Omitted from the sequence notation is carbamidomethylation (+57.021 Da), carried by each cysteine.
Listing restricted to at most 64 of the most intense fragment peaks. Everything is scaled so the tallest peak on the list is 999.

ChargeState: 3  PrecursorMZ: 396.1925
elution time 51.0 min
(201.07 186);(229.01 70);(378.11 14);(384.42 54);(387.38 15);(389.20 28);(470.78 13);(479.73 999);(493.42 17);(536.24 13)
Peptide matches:
  DIYEKDFEK	high
Mods: none
Theoretical neutral mass: 1185.5554 Da
Intensity explained: 91%
Cleavages seen: 1 of 8
From protein: Cell cycle protein GpsB (gpsB, A6QGZ6)
Residues: 12-20
Precursor neutral mass: 1185.556 Da
What each peak is:
m/z 201.07: a2
m/z 229.01: b2
m/z 389.20: y6-18(2+)
m/z 479.73: y7(2+)

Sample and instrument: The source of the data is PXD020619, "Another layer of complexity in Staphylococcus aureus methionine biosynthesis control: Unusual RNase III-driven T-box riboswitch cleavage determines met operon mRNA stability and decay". Biological source: Staphylococcus aureus subsp. aureus str. Newman. Proteolysis: trypsin. Fragmentation used: CID. Expect fragment mass errors of up to 0.5 m/z.